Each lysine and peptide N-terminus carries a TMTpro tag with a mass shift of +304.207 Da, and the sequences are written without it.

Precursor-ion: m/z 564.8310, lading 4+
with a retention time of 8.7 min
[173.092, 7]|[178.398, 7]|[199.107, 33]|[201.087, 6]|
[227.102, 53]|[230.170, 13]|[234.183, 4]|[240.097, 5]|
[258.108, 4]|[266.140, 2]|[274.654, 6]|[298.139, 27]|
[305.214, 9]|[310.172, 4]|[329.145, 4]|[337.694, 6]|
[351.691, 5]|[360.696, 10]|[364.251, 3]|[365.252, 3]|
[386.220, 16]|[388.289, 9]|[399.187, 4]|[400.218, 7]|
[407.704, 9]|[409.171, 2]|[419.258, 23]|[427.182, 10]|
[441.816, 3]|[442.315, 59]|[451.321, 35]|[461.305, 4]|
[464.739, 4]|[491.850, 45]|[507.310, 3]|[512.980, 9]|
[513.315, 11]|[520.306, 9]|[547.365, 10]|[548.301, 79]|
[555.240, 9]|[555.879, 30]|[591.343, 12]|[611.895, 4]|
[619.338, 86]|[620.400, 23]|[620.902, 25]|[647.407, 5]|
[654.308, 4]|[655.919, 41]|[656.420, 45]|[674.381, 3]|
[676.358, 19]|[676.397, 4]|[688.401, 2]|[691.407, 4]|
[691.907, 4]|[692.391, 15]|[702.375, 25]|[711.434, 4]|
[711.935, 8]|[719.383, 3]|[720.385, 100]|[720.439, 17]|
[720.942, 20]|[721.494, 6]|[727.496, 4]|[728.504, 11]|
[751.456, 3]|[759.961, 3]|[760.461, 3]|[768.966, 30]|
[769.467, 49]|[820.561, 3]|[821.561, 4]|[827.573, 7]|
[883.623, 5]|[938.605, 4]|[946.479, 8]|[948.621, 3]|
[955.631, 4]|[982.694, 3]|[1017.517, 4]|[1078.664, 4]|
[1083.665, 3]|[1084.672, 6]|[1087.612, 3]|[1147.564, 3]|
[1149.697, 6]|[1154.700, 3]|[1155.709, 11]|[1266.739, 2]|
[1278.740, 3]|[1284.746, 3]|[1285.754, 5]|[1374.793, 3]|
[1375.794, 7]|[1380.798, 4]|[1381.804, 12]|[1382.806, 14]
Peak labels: y1 = 451.321, y2 = 883.623, y2^2 = 442.315, y3 = 982.694, y3^2 = 491.850, y4^2 = 555.879, y5^2 = 620.400, y6^2 = 655.919, y7^2 = 720.439, y8^2 = 768.966, y8^3 = 512.980, b1 = 419.258, b2 = 548.301, b3 = 619.338, b4 = 720.385, b6 = 946.479, b7 = 1017.517, y4-NH3^2 = 547.365, y6-NH3^2 = 647.407, y7-H2O^2 = 711.434, y8-H2O^2 = 759.961, b4-H2O = 702.375, a2 = 520.306, a3 = 591.343, a4 = 692.391, internal AT = 173.092, internal TP = 199.107, internal EA = 201.087, internal PE = 227.102, internal EQ-H2O = 240.097, internal EQ = 258.108, internal PEA = 298.139, internal AEQ = 329.145, internal EATP = 399.187, internal PEAE = 427.182, internal PEAEQ = 555.240, internal PEAEQV = 654.308, cleaved tag = 305.214, y8^3 iso1 = 513.315, y5^2 iso1 = 620.902, y6^2 iso1 = 656.420, y7^2 iso1 = 720.942, y8-H2O^2 iso1 = 760.461, y8^2 iso1 = 769.467
Possible sequences:
1) NEATPEAEQVKK: very high
Modified residues: only the fixed ones; Chemical formula: C80[13C]21H169N19[15N]6O31; Theoretical neutral mass: 2255.2943 Da; Explained intensity: 77%; Bond coverage: 11 of 11; Source protein: Protein ZEO1 (ZEO1, Q08245); Protein positions: 46-57; Organism: Saccharomyces cerevisiae

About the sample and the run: The sample material stems from Saccharomyces cerevisiae. The proteins underwent trypsin digestion. The data were collected using HCD fragmentation.